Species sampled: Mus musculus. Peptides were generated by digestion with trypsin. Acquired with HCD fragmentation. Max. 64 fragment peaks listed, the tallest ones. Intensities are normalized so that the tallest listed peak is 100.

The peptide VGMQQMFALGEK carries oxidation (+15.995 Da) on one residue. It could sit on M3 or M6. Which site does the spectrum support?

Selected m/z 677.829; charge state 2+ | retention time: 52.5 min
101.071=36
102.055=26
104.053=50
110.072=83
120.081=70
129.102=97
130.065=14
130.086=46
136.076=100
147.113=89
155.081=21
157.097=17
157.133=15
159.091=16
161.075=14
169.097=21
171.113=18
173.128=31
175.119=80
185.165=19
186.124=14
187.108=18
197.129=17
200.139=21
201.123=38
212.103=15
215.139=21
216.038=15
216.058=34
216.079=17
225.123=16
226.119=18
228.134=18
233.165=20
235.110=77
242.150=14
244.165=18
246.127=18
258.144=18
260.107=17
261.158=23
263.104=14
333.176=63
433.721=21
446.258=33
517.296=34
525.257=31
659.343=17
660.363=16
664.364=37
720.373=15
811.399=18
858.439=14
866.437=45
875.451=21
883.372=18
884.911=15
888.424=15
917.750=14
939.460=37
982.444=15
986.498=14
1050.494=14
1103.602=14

Modification at M6 explains y7 at 811.399 and y8 at 939.460; modification at M3 does not. Site = M6; peptide = VGMQQM(ox)FALGEK.

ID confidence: secure, 99%
Peak assignments: 101.07 is immonium Q; 102.06 is immonium E; 104.05 is immonium M; 120.08 is immonium F; 129.10 is a2; 130.09 is y1-NH3; 147.11 is y1; 157.10 is b2; 242.15 is internal-ALG; 258.14 is y2-H2O; 333.18 is y3; 446.26 is y4; 517.30 is y5; 525.26 is y9-H2O++; 664.36 is y6; 811.40 is y7; 939.46 is y8; 1050.49 is y9-NH3